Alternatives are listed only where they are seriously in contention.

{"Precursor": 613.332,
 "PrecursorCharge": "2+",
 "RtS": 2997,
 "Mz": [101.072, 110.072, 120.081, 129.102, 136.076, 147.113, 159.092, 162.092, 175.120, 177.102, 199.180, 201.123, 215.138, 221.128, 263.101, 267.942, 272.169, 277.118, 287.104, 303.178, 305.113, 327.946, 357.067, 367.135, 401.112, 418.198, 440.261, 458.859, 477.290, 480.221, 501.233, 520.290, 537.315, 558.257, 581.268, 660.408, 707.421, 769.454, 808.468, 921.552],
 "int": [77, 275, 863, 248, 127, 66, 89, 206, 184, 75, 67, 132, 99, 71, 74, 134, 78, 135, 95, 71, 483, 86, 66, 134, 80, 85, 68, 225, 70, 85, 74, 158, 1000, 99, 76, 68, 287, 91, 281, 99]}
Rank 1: (ac)-FDLTGIPPAPR
Confidence: firm, 99%
Modifications: acetylation on the N-terminus
Backbone bonds with an ion: 7 of 10
Fragment matches: {"175.120": "y1", "272.169": "y2", "440.261": "y4", "537.315": "y5", "707.421": "y7", "808.468": "y8", "921.552": "y9", "305.113": "b2", "418.198": "b3", "520.290": "y5-NH3", "287.104": "b2-H2O", "501.233": "b4-H2O", "558.257": "b5-H2O", "162.092": "a1", "277.118": "a2", "215.138": "internal LT", "120.081": "imm(F)"}

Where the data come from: organism=Homo sapiens. The sample: material: ejaculated spermatozoa. The proteins were cleaved with trypsin. MS2 fragmentation method: HCD.